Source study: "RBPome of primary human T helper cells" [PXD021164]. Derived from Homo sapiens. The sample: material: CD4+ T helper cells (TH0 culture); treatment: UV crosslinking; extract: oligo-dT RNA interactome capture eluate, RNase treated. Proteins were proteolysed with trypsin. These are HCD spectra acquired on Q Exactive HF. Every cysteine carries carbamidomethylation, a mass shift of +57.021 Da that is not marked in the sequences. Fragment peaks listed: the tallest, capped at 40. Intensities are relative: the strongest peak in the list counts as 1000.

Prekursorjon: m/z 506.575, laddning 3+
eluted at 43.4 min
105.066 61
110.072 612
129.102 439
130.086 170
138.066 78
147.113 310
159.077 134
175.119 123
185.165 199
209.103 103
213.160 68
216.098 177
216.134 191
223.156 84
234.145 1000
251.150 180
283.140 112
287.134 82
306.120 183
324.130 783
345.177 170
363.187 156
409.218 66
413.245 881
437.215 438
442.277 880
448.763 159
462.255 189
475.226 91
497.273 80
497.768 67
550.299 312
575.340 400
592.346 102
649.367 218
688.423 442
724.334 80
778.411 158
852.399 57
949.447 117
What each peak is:
mz,ion
175.119,y1 +R
724.334,y6
852.399,y8 +GA
949.447,y9 +P
475.226,y9^2+
216.098,b2 +SQ
287.134,b3 +A
Likeliest peptide: SQAPGQPGASQW(kyn)GSR [35%]; another sequence or form [65%]
Precursor neutral mass: 1516.703 Da